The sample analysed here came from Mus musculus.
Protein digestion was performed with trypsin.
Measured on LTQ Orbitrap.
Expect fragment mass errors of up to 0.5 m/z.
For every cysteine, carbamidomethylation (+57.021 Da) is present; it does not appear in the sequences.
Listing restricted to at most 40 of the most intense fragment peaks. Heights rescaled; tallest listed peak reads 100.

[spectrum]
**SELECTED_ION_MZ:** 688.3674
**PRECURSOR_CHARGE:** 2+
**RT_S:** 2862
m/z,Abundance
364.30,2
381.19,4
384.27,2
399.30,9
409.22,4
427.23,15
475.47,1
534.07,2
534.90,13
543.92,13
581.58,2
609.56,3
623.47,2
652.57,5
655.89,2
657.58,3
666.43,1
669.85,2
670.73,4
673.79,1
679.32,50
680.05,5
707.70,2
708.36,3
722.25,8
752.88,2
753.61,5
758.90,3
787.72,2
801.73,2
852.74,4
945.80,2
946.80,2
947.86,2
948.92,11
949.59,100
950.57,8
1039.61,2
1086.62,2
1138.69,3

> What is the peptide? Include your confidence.
ASMHPVTAMLVGR[Label:13C(6)] (0.99)

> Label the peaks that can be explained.
949.59 y9
679.32 precursor-H2O^2+
427.23 b4
534.90 y10-H2O^2+
543.92 y10^2+
399.30 a4
950.57 y9 13C
753.61 y7
652.57 y6
852.74 y8
409.22 b4-H2O
609.56 y11^2+
1138.69 b11
1086.62 y10
623.47 b6

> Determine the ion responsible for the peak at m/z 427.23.
Identity of m/z 427.23: b4 - the first 4 residues (ASMH), charge 1+.

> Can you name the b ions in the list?
b4, b6 and b11.